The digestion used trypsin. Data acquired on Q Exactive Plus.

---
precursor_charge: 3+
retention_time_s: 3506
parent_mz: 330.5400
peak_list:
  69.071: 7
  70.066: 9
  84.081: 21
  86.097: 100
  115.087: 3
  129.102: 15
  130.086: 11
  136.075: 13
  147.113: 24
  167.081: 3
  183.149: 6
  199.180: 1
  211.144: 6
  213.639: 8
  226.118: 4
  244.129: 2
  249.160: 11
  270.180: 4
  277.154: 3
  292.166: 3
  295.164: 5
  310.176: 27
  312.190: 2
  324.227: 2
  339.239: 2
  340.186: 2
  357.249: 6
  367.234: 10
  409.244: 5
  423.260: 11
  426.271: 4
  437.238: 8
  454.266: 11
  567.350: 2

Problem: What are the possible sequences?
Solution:
1) DKPLIIYK (prob. 0.99)

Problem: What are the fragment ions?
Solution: y1 +K 147.11 | y2 +Y 310.18 | y3 +I 423.26 | b2 +DK 244.13 | b4 +PL 454.27 | b5 +I 567.35 | y1-H2O 129.10 | y1-NH3 130.09 | y2-H2O 292.17 | b2-H2O 226.12 | b4-NH3 437.24 | a4 426.27 | int. PL-CO 183.15 | int. PL 211.14 | int. IY-CO 249.16 | int. IY 277.15 | int. PLI 324.23 | int. KPL 339.24 | imm(P) 70.07 | imm(K-NH3) 84.08 | imm(L/I) 86.10 | imm(Y) 136.08

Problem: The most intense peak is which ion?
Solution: The m/z 86.097 peak is imm(L/I), meaning the immonium ion of leucine or isoleucine.